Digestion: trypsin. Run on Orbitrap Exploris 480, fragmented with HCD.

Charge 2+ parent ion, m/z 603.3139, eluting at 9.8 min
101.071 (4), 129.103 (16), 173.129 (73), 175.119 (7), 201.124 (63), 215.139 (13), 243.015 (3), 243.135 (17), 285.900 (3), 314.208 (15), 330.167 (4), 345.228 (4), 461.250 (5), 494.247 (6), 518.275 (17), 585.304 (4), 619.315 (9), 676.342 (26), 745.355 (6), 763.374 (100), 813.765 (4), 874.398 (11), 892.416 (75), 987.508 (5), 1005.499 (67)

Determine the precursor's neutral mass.
A neutral mass of 1204.613 Da follows from (m/z − 1.00728) × 2.

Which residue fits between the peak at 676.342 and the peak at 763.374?
The match is serine (S): gap 87.032, residue mass 87.032.

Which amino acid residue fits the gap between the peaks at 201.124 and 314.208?
For a gap of 113.084, the match is leucine or isoleucine (L/I), with residue mass 113.084.

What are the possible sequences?
TVIESGTGTNAR
How sure: secure, 99%

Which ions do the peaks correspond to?
763.374: y8
892.416: y9
173.129: a2
1005.499: y10
201.124: b2
676.342: y7
243.135: int. IE
518.275: y5
314.208: b3
215.139: int. IE-CO
874.398: y9-H2O
619.315: y6
175.119: y1
745.355: y8-H2O
494.247: y10-H2O++
461.250: y4
330.167: int. IES

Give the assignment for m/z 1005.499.
You are looking at y10 at m/z 1005.499, which corresponds to the last 10 residues (IESGTGTNAR), charge 1+.